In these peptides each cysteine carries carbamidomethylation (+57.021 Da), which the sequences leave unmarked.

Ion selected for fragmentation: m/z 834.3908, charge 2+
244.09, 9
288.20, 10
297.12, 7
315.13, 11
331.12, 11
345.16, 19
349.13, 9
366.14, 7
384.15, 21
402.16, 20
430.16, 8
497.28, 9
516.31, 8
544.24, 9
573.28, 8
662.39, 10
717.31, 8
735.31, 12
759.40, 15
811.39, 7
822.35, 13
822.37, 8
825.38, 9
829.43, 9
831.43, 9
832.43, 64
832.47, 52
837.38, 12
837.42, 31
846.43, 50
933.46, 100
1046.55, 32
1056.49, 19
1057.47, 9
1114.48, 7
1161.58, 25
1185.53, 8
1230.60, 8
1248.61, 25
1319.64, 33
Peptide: SSSSASDLSSNEDILR
Certainty: near certain
Mods: none
Formula: C65H110N20O31
Backbone bonds with an ion: 9 of 15
Measured neutral mass: 1666.767 Da
Order not fixed by the main ion series: N11-E12, D13-I14, L15-R16
Labelled peaks: b3-H2O = 244.09 | y2 = 288.20 | b4-H2O = 331.12 | b4 = 349.13 | b5-H2O = 402.16 | y4 = 516.31 | b8-H2O = 717.31 | b8 = 735.31 | y6 = 759.40 | b9 = 822.35 | precursor-H2O(2+) = 825.38 | y7 = 846.43 | y8 = 933.46 | y9 = 1046.55 | y10 = 1161.58 | y11-H2O = 1230.60 | y11 = 1248.61 | y12 = 1319.64

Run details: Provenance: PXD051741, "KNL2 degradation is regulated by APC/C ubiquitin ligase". In terms of species, the sample is from Arabidopsis thaliana. Conditions of this sample: extract: IgG bead affinity purification, in-gel tryptic digest. Enzymatic digestion was performed using trypsin. Note that the instrument was maXis.